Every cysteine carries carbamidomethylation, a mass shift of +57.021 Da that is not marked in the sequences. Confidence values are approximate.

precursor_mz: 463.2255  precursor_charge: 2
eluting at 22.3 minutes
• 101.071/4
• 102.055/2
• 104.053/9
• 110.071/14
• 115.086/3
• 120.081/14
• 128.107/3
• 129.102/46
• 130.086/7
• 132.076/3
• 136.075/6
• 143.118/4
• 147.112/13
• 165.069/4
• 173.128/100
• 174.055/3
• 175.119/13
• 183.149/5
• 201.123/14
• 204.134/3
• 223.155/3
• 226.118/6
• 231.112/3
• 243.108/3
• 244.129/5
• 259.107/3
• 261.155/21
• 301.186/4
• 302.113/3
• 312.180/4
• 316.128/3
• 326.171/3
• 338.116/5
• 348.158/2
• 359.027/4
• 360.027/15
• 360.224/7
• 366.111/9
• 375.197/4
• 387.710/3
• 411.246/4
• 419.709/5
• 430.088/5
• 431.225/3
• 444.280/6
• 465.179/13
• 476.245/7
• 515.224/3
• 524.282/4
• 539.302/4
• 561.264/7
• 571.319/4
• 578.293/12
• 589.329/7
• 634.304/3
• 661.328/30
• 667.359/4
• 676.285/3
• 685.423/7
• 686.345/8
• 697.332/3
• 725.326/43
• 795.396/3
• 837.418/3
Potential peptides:
1. SLM[Oxidation]W[Dioxidation]VNK 0.90
PTMs: oxidation on M3 and dioxidation on W4 | Elemental formula: C40H64N10O13S | Calculated mass: 924.4375 Da | Error: -1.1 ppm | Intensity explained: 62% | Backbone bonds with an ion: 6 of 6 | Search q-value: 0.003 | Protein: CB1 cannabinoid receptor-interacting protein 1 (CNRIP1, Q96F85) | Location: 154-160 | Observed mass: 924.436 Da
Peak labels:
Imm-M 104.053
y1-H2O 129.102
y1-NH3 130.086
y1 147.112
a2 173.128
b2 201.123
y2-NH3 244.129
y2 261.155
M[Oxidation]W[Dioxidation]-CO internal 338.116
b3 348.158
y3 360.224
M[Oxidation]W[Dioxidation] internal 366.111
y6-CH4SO^2+ 387.710
y6^2+ 419.709
p-CH4SO^2+ 431.225
M[Oxidation]W[Dioxidation]V internal 465.179
y4-NH3 561.264
y4 578.293
y5-CH4SO 661.328
y5 725.326

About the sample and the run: The sample comes from Homo sapiens. The sample was digested using trypsin. Acquired on Q Exactive with HCD.